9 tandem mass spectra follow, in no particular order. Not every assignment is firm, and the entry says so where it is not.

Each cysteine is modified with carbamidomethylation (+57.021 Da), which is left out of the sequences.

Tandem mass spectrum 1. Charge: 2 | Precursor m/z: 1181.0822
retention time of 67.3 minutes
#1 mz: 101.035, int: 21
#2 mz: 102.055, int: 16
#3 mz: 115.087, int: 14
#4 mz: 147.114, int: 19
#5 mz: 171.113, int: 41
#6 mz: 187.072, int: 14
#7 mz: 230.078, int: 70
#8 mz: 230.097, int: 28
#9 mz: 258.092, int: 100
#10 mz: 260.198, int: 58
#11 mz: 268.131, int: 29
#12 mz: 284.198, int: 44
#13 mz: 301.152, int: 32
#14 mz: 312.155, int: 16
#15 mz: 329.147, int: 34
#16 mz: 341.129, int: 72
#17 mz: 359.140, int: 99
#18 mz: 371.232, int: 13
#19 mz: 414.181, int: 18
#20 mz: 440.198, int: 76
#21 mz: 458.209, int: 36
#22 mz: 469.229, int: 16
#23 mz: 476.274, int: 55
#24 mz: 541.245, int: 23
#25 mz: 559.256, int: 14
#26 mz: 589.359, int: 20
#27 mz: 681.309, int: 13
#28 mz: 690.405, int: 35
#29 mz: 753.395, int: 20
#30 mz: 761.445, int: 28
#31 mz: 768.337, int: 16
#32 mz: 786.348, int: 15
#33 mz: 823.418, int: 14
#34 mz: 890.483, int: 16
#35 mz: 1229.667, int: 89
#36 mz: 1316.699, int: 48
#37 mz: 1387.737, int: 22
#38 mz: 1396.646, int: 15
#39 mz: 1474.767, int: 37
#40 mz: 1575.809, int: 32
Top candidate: (+43.01)-GEVPCTVTSASPLEEATLSELK - high, 99%
Calculated monoisotopic mass: 2360.1417 Da
Mass error: +3.4 ppm
Cleavages seen: 15 of 21
Fragment annotation: 101.035 = b1, 102.055 = immonium E, 147.114 = y1, 230.078 = b2, 230.097 = internal PC-28, 258.092 = internal PC, 260.198 = y2, 301.152 = a3, 329.147 = b3, 341.129 = internal PCT-18, 359.140 = internal PCT, 371.232 = y3-18, 458.209 = internal VPCT, 469.229 = internal PLEE, 476.274 = y4, 559.256 = internal PCTVT, 589.359 = y5, 690.405 = y6, 761.445 = y7, 768.337 = b7-18, 786.348 = b7, 890.483 = y8, 1229.667 = y11, 1316.699 = y12, 1387.737 = y13, 1474.767 = y14, 1575.809 = y15

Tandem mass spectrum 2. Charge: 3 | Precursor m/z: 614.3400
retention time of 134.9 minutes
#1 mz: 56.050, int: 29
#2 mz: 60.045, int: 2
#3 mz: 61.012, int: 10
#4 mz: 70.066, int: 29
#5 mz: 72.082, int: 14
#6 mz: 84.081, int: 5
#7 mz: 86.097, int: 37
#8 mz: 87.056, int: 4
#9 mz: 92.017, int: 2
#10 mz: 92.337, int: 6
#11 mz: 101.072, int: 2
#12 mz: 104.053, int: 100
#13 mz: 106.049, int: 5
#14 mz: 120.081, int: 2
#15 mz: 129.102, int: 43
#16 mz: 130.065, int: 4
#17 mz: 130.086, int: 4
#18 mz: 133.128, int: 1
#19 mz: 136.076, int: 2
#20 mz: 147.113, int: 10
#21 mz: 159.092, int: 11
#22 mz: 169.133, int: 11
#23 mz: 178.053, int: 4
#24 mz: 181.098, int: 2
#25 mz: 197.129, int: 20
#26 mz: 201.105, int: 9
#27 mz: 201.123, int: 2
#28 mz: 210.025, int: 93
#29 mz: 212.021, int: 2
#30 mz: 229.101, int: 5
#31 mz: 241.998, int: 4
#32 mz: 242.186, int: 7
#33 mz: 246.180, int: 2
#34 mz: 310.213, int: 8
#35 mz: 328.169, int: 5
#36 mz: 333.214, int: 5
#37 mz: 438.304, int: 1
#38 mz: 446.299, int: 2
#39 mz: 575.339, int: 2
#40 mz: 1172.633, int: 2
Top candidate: MPVIKPDIANWELSVK as its M+1 isotope - fairly high, 90%
Calculated monoisotopic mass: 1838.9964 Da
Cleavages seen: 7 of 15
Fragment annotation: 60.045 = immonium S, 70.066 = immonium P, 72.082 = immonium V, 84.081 = immonium K-17, 86.097 = immonium L/I, 87.056 = immonium N, 104.053 = immonium M, 129.102 = y1-18, 130.086 = y1-17, 147.113 = y1, 159.092 = immonium W, 169.133 = internal PV-28, 197.129 = internal PV, 201.105 = a2, 201.123 = internal LS, 229.101 = b2, 242.186 = internal IK, 246.180 = y2, 310.213 = internal PVI, 328.169 = b3, 333.214 = y3, 438.304 = internal PVIK, 446.299 = y4, 575.339 = y5

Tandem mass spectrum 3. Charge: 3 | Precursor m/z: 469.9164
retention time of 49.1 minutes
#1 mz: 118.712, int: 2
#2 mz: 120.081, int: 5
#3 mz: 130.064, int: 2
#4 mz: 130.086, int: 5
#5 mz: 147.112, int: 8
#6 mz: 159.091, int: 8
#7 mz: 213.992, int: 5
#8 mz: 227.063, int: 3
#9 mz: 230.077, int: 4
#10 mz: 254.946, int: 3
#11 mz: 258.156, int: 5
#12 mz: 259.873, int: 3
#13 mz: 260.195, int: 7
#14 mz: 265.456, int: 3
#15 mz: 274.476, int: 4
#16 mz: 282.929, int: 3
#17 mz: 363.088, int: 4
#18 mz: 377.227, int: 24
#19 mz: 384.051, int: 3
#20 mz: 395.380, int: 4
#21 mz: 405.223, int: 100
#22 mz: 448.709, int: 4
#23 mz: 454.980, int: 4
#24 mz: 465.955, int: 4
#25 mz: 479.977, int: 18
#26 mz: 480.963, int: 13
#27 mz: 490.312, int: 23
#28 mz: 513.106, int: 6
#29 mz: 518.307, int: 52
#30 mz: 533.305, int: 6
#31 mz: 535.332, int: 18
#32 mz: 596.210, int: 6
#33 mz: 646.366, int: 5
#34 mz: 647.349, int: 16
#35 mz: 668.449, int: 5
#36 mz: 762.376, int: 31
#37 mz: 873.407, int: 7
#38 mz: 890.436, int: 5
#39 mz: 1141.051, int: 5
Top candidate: RTFLQDNSWIK - high, 99%
Calculated monoisotopic mass: 1406.7306 Da
Mass error: -2.3 ppm
Cleavages seen: 8 of 10
Fragment annotation: 120.081 = immonium F, 130.086 = y1-17, 147.112 = y1, 159.091 = immonium W, 230.077 = internal DN, 258.156 = b2, 260.195 = y2, 377.227 = a3, 405.223 = b3, 490.312 = a4, 518.307 = b4, 533.305 = y4, 646.366 = b5, 647.349 = y5, 762.376 = y6, 873.407 = y7-17, 890.436 = y7

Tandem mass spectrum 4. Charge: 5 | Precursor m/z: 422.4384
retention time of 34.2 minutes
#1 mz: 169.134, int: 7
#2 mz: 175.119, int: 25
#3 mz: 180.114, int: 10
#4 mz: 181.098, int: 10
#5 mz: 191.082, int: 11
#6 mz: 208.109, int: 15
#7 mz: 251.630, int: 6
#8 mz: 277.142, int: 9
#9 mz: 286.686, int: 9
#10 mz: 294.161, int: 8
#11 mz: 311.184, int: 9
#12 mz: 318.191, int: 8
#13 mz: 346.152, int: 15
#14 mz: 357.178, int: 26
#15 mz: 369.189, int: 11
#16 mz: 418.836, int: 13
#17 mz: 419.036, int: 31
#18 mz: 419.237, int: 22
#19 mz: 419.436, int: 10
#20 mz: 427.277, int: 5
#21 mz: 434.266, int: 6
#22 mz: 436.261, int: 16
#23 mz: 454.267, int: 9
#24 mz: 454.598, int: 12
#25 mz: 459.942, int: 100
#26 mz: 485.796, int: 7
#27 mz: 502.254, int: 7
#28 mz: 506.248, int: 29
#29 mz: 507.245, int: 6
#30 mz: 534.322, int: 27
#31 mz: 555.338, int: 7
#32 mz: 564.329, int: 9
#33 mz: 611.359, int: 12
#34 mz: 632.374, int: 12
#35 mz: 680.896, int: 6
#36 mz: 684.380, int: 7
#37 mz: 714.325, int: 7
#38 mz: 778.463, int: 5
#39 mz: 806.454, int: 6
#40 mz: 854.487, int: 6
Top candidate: QPHRPDPGRPVGLEQLRR - fairly high, 90%
Calculated monoisotopic mass: 2107.1511 Da
Mass error: +2.1 ppm
Cleavages seen: 6 of 17
Fragment annotation: 175.119 = y1, 208.109 = b2-18, 251.630 = b4-17^2, 286.686 = y4^2, 311.184 = internal PGR, 346.152 = b3-17, 357.178 = b6-18^2, 369.189 = internal RPD, 418.836 = precursor-18^5, 419.036 = precursor-17^5, 419.237 = precursor-17^5 iso1, 419.436 = precursor-17^5 iso2, 427.277 = y3-17, 436.261 = y7^2, 459.942 = y12^3, 485.796 = y8^2, 502.254 = b4-17, 506.248 = internal HRPD, 534.322 = y9^2, 555.338 = y4-17, 564.329 = internal PGRPVG, 632.374 = y11-17^2, 680.896 = y12-17^2, 684.380 = y5-17, 854.487 = y7-17

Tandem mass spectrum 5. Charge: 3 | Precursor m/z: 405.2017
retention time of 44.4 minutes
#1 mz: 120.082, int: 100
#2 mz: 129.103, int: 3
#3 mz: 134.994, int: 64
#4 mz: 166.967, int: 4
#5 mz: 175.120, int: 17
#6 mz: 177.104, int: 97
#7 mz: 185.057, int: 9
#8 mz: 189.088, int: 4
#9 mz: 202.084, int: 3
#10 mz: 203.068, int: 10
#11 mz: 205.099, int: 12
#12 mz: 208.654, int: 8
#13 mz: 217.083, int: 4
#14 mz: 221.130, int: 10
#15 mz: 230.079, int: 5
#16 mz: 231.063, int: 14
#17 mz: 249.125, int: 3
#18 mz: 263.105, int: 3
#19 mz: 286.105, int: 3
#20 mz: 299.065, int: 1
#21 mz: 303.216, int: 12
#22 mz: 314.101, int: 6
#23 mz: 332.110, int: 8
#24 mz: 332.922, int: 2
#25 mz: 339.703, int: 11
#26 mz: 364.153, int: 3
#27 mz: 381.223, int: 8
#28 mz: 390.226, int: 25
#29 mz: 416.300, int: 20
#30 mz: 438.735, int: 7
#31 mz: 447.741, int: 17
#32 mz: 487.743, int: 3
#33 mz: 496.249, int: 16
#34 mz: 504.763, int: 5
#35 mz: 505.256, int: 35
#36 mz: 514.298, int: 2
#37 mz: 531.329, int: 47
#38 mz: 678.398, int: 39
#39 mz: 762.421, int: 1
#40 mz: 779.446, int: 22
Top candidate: GFN(+0.98)DTFDLKR - high, 99%
Calculated monoisotopic mass: 1212.5775 Da
Mass error: +4.7 ppm
Cleavages seen: 8 of 9
Fragment annotation: 120.082 = immonium F, 175.120 = y1, 177.104 = a2, 189.088 = internal DT-28, 203.068 = internal N(+0.98)D-28, 205.099 = b2, 208.654 = y3^2, 217.083 = internal DT, 221.130 = internal TF-28, 231.063 = internal N(+0.98)D, 249.125 = internal TF, 263.105 = internal FN(+0.98), 303.216 = y2, 314.101 = internal N(+0.98)DT-18, 332.110 = internal N(+0.98)DT, 339.703 = y5^2, 364.153 = internal DTF, 381.223 = y6-18^2, 390.226 = y6^2, 416.300 = y3, 438.735 = y7-18^2, 447.741 = y7^2, 496.249 = y8-18^2, 505.256 = y8^2, 514.298 = y4-17, 531.329 = y4, 678.398 = y5, 762.421 = y6-17, 779.446 = y6

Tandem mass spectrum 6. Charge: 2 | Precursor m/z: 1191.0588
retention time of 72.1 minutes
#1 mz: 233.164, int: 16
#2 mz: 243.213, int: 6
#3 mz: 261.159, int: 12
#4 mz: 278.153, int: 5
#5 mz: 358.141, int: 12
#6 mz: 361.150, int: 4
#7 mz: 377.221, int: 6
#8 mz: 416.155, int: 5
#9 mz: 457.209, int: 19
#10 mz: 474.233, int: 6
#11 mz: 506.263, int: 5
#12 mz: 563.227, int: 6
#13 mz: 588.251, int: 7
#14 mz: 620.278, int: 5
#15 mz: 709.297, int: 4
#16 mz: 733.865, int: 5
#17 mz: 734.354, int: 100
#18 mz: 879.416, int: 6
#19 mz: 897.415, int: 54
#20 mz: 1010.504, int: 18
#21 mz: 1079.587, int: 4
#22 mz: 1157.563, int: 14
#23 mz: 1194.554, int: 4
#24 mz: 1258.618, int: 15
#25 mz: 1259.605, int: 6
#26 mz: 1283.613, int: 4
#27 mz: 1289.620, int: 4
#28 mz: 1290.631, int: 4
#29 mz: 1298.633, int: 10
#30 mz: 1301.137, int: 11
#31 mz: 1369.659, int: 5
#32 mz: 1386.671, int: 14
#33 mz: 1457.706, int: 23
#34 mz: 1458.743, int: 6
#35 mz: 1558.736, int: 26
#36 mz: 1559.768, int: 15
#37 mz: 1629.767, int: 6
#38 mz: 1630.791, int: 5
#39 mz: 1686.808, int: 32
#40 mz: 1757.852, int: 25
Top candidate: FISGSMAGATAQTFIYPMEVMK as its M+1 isotope - fairly high, 90%
Calculated monoisotopic mass: 2379.1313 Da
Cleavages seen: 14 of 21
Fragment annotation: 233.164 = a2, 261.159 = b2, 278.153 = y2, 358.141 = internal PME, 377.221 = y3, 457.209 = internal PMEV, 474.233 = b5-18, 506.263 = y4, 588.251 = internal PMEVM, 620.278 = y5-17, 734.354 = y6, 879.416 = y16^2, 897.415 = y7, 1010.504 = y8, 1157.563 = y9, 1258.618 = y10, 1369.659 = y11-17, 1386.671 = y11, 1457.706 = y12, 1558.736 = y13, 1629.767 = b16-17, 1686.808 = y15, 1757.852 = y16

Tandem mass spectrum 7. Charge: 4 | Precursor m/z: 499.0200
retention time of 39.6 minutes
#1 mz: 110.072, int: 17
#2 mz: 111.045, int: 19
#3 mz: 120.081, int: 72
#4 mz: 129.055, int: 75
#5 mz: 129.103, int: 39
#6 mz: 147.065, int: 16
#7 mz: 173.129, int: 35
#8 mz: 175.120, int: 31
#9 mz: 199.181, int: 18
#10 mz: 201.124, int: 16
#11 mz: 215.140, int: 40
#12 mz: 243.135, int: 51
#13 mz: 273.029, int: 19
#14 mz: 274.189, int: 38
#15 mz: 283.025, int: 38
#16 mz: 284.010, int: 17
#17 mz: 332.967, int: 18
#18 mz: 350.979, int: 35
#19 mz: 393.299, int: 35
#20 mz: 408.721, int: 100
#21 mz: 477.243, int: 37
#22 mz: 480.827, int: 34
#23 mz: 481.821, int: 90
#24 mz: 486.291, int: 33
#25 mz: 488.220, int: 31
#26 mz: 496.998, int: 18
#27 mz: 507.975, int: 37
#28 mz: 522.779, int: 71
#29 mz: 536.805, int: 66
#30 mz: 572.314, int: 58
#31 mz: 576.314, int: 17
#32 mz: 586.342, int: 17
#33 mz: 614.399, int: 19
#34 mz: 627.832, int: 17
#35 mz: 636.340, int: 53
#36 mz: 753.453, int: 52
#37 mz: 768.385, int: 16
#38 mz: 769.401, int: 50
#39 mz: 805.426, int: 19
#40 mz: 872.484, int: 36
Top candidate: LQ(+0.98)HTLQQVLDQREEVR - medium, 80% / LQHTLQ(+0.98)QVLDQREEVR - very low, 5%
Fragment annotation (best match): 110.072 = immonium H, 175.120 = y1, 215.140 = a2, 243.135 = b2, 274.189 = y2, 408.721 = y6^2, 522.779 = y8^2, 572.314 = y9^2, 576.314 = b5-18, 627.832 = y10-17^2, 636.340 = y10^2

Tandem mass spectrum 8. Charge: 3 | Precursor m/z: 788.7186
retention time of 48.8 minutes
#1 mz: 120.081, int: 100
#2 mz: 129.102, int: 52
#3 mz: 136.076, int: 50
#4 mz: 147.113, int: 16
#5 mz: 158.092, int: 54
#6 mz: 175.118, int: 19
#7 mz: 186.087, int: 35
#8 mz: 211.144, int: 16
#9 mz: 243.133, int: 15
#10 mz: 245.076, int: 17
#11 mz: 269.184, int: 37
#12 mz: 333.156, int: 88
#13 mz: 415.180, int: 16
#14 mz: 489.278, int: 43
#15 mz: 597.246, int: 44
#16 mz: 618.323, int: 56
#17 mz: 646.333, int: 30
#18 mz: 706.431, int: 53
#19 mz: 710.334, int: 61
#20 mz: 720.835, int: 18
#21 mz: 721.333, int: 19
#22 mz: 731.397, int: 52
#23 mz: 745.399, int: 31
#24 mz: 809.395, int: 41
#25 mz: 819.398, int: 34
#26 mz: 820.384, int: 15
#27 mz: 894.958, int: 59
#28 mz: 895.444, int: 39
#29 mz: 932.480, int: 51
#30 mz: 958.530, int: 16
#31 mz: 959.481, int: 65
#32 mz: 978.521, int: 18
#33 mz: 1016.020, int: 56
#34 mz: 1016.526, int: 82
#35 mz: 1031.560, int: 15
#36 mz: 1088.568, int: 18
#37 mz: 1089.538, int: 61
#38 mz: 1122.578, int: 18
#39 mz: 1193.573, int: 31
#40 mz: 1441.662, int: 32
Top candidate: NAFLESELDEKENLLESVQR as its M+1 isotope - fairly high, 90%
Calculated monoisotopic mass: 2362.1652 Da
Cleavages seen: 9 of 19
Fragment annotation: 120.081 = immonium F, 158.092 = a2, 175.118 = y1, 186.087 = b2, 243.133 = internal LE, 245.076 = internal DE, 333.156 = b3, 489.278 = y4, 618.323 = y5, 731.397 = y6, 894.958 = y15^2, 958.530 = y8, 959.481 = y16^2, 1016.020 = y17^2, 1016.526 = y17^2 iso1, 1089.538 = y18^2

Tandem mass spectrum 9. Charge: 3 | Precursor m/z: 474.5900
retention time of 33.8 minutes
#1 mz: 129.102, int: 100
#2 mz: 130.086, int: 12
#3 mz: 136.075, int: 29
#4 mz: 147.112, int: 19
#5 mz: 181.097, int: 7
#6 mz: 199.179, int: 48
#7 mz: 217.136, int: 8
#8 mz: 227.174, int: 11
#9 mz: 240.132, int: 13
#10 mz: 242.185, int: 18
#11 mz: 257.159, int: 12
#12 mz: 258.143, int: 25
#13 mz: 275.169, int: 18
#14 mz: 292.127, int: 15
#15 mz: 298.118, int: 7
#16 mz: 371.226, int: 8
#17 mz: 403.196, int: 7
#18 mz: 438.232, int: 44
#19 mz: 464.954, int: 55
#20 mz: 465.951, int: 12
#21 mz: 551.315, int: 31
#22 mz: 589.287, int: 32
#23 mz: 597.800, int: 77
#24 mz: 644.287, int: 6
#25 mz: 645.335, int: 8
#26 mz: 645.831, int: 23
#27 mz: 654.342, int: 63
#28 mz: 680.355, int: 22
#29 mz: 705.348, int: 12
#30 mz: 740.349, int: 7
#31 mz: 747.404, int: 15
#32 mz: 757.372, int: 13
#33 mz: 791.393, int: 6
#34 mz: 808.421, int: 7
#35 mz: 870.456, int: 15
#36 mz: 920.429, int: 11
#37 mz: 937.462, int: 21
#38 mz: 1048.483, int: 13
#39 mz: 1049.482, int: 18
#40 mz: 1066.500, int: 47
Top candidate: ILKEEQELYQK as its M+1 isotope - fairly high, 90%
Calculated monoisotopic mass: 1419.7609 Da
Cleavages seen: 10 of 10
Fragment annotation: 129.102 = y1-18, 130.086 = y1-17, 136.075 = immonium Y, 147.112 = y1, 199.179 = a2, 227.174 = b2, 242.185 = internal LK, 257.159 = y2-18, 258.143 = y2-17, 275.169 = y2, 292.127 = internal YQ, 371.226 = internal LKE, 438.232 = y3, 551.315 = y4, 589.287 = y9-17^2, 597.800 = y9^2, 645.335 = y10-18^2, 645.831 = y10-17^2, 654.342 = y10^2, 680.355 = y5, 791.393 = y6-17, 808.421 = y6, 870.456 = b7, 920.429 = y7-17, 937.462 = y7, 1048.483 = y8-18, 1049.482 = y8-17, 1066.500 = y8

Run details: Organism(s): Homo sapiens. Digestion was done with trypsin. MS/MS fragmentation: HCD.